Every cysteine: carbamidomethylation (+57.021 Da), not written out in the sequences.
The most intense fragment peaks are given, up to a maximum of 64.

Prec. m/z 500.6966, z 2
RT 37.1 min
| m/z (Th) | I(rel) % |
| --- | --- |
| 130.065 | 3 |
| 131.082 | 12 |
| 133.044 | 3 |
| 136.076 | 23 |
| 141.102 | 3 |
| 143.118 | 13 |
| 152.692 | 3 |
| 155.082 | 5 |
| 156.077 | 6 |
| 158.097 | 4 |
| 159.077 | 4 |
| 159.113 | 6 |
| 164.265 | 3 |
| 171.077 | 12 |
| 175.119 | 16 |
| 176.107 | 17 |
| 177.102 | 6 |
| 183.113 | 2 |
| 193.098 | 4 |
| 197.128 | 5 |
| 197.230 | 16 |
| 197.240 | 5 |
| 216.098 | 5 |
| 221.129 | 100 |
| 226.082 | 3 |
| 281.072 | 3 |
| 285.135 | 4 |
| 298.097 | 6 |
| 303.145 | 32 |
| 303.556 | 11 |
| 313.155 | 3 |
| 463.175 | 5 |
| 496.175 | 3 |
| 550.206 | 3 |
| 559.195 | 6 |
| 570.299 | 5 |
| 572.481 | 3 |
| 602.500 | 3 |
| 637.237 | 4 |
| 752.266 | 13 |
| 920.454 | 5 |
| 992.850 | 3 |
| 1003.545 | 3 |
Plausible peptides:
  TFDSSCHF - high
Mods: only the fixed ones; Mass error: +3.0 ppm; Bond coverage: 5 of 7; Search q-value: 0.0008; Protein match: SPARC (SPARC, F7APH4); Protein positions: 201-208; Cleavage: one end was not made by the enzyme
Explained peaks: immonium C(cam) = 133.044 | a2 = 221.129 | y2-H2O = 285.135 | y2 = 303.145 | y3 = 463.175 | y4 = 550.206 | y5 = 637.237 | y6 = 752.266

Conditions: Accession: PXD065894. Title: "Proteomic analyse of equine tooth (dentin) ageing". Species sampled: Equus caballus. The digesting enzyme was trypsin. The instrument was Q Exactive HF.